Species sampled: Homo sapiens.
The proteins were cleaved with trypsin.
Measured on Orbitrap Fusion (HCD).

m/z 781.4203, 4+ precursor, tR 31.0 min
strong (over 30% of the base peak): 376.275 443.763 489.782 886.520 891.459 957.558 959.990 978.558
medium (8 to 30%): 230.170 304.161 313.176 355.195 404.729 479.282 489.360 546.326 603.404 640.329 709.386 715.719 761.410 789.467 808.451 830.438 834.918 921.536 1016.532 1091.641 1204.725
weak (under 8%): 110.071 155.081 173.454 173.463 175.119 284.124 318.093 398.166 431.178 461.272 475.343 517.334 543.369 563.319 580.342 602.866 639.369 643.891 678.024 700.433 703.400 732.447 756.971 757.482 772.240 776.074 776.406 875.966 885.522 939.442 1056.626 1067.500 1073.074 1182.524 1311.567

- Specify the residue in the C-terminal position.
  Lysine [K].

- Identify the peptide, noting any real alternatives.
  - [TMT6plex]-HNVEVLGILSDDVETDTVAPGENLK[TMT6plex]	confident, 99%

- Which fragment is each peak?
  H immonium	110.071
internal PG	155.081
tag ion	230.170
internal PGE	284.124
internal SDD	318.093
b4++	355.195
y1	376.275
internal PGEN	398.166
b5++	404.729
internal LSDD	431.178
y6++	443.763
b6++	461.272
y7++	479.282
y2	489.360
b7++	489.782
b8++	546.326
b3-NH3	563.319
b3	580.342
b9++	602.866
y3	603.404
b4	709.386
y4	732.447
b12++	761.410
y5	789.467
b5	808.451
y6	886.520
b6	921.536
y7	957.558
b7	978.558
y8	1056.626
b8	1091.641
b9	1204.725

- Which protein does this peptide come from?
  Eukaryotic peptide chain release factor GTP-binding subunit ERF3A (GSPT1, P15170), residues 339 to 363.

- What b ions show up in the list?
  b3, b4, b5, b6, b7, b8, b9 and b12.

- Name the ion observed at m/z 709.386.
  The ion b4 accounts for m/z 709.386: the first 4 residues (HNVE), charge 1+.

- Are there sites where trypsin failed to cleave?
  There are none.